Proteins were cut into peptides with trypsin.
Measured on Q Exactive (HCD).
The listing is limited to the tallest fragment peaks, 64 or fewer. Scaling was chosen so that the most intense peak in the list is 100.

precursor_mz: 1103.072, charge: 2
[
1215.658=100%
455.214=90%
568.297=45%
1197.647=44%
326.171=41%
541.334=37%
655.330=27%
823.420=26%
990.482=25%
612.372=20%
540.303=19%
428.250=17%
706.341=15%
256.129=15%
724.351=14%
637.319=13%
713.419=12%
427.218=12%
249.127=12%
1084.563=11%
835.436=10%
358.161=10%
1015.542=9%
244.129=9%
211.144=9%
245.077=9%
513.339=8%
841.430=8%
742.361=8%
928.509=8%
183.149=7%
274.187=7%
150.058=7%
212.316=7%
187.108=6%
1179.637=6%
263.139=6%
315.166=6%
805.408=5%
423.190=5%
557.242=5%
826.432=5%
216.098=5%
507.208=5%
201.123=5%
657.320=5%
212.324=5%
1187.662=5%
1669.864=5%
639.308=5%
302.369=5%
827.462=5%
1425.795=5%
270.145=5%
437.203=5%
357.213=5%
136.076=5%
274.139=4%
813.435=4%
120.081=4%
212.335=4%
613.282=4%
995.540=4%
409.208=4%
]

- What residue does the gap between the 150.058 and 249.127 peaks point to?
  The observed gap, 99.069, agrees with the residue mass of valine (V), 99.068.

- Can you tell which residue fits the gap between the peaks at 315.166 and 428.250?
  The residue matching the gap of 113.084 is leucine or isoleucine (L/I), residue mass 113.084.

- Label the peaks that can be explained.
  150.058 y1+
249.127 y2+
423.190 y4+
990.482 y9+
244.129 b2+
315.166 b3+
428.250 b4+
541.334 b5+
612.372 b6+
713.419 b7+
827.462 b8+
928.509 b9+
1015.542 b10+
1215.658 b12+
1425.795 b14+
1669.864 b16+
835.436 b16++
1084.563 b11-H2O+
1197.647 b12-H2O+
826.432 b16-H2O++
513.339 a5+
1187.662 a12+
183.149 internal-IP-CO
187.108 internal-SV
201.123 internal-SI
211.144 internal-IP
216.098 internal-TN
245.077 internal-DE
256.129 internal-SSV-H2O
274.139 internal-SSV
326.171 internal-PLD
358.161 internal-LDE
455.214 internal-PLDE
568.297 internal-PLDEI
655.330 internal-PLDEIS

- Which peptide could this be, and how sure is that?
  KDAIIATNTSSIPLDEISSVM, probability 99%